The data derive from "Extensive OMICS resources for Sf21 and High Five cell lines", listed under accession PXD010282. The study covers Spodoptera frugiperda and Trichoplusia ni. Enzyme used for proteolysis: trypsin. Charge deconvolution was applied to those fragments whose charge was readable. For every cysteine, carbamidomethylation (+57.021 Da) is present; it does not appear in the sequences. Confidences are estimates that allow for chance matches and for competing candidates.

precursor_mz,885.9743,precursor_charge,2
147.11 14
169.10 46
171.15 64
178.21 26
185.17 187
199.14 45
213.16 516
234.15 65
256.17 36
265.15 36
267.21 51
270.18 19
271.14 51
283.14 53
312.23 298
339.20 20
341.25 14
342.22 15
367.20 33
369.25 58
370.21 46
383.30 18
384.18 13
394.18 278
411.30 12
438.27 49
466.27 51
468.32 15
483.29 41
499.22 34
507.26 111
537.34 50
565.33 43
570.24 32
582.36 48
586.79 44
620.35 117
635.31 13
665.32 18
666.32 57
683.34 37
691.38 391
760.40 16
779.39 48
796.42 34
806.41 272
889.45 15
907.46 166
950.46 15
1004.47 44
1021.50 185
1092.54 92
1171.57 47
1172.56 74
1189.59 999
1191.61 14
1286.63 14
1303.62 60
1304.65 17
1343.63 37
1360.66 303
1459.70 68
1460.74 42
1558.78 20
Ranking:
* VLVVGNPANTN(deam)ALICSK	very strong
PTMs: deamidation on N11
Elemental formula: C76H131N21O25S
Share of listed intensity explained: 85%
Bonds covered: 15 of 16
Peaks accounted for: 147.11 = y1+, 234.15 = y2+, 394.18 = y3+, 507.26 = y4+, 620.35 = y5+, 691.38 = y6+, 806.41 = y7+, 907.46 = y8+, 1021.50 = y9+, 1092.54 = y10+, 1189.59 = y11+, 1303.62 = y12+, 1360.66 = y13+, 1558.78 = y15+, 213.16 = b2+, 312.23 = b3+, 411.30 = b4+, 468.32 = b5+, 582.36 = b6+, 889.45 = y8-H2O+, 1004.47 = y9-NH3+, 1171.57 = y11-H2O+, 1172.56 = y11-NH3+, 586.79 = y11-NH3++, 1343.63 = y13-NH3+, 565.33 = b6-NH3+, 185.17 = a2+, 383.30 = a4+, 169.10 = internal PA, 171.15 = internal VV-CO, 199.14 = internal VV, 256.17 = internal VVG, 271.14 = internal VGN, 283.14 = internal NPA, 369.25 = internal LVVG, 370.21 = internal VVGN, 499.22 = internal PANTN(deam)